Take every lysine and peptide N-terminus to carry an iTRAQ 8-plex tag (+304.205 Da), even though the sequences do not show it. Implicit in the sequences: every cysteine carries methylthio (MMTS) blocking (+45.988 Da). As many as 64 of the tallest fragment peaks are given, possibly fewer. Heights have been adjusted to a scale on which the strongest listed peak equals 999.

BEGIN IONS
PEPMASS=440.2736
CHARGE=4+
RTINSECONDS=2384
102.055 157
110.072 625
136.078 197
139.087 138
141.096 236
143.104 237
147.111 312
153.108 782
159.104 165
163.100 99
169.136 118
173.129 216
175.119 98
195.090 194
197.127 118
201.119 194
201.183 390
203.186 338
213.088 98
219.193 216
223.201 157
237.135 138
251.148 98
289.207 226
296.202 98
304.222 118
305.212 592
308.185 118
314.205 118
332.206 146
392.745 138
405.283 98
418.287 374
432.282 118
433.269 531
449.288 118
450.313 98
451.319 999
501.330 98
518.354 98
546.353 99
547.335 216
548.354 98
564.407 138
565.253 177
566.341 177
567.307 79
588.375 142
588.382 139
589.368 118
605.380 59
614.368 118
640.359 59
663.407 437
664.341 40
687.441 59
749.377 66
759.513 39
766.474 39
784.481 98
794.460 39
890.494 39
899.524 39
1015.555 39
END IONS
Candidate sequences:
1) QLSILVHPDK [98%]
Chemical formula: C66[13C]14H136N20[15N]2O21
Share of listed intensity explained: 34%
Bond coverage: 6 of 9
From protein: DnaJ homolog subfamily C member 8 (DNAJC8, O75937)
Protein positions: 79-88
Residues whose order the peaks leave open: S3-L5, V6-H7
Assignments: 451.319 = y1; 566.341 = y2; 663.407 = y3; 332.206 = y3²⁺; 899.524 = y5; 433.269 = b1; 546.353 = b2; 548.354 = b7²⁺; 405.283 = a1; 518.354 = a2; 314.205 = int LSI; 110.072 = immonium H; 305.212 = cleaved tag

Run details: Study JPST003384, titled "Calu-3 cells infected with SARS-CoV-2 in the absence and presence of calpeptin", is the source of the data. This one is from Homo sapiens. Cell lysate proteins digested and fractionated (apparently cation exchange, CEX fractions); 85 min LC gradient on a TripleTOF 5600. Protein cleavage by trypsin. MS used: TripleTOF 5600.